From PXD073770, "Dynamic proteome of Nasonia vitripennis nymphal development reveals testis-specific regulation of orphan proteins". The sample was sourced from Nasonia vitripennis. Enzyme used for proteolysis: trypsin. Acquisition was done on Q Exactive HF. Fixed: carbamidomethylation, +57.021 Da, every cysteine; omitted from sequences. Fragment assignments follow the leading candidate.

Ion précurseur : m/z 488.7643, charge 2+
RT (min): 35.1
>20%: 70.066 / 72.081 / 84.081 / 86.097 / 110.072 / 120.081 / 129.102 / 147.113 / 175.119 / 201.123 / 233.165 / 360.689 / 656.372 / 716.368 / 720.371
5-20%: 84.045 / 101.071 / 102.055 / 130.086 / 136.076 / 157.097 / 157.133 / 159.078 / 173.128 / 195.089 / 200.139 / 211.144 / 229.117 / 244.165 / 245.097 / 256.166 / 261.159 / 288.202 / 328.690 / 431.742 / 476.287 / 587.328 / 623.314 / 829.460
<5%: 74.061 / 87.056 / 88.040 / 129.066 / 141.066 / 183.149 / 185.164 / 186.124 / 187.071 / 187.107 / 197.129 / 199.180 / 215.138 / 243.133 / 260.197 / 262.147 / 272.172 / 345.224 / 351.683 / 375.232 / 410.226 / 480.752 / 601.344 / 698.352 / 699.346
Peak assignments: 175.119 (y1+ +R) | 288.202 (y2+ +I) | 345.224 (y3+ +G) | 587.328 (y5+ +NQ) | 716.368 (y6+ +E) | 829.460 (y7+ +L) | 261.159 (b2+ +FL) | 698.352 (y6-H2O+) | 699.346 (y6-NH3+) | 233.165 (a2+) | 84.045 (imm. E-H2O) | 86.097 (imm. L/I) | 87.056 (imm. N) | 101.071 (imm. Q) | 102.055 (imm. E) | 120.081 (imm. F)
Top candidate: FLENQGIR 99%
Mods: none; Formula: C43H69N13O13; Calculated mass: 975.5138 Da; Precursor error: +0.3 ppm; Bond coverage: 6 of 7; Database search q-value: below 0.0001; Neutral mass: 975.514 Da; Residues whose order the peaks leave open: N4-Q5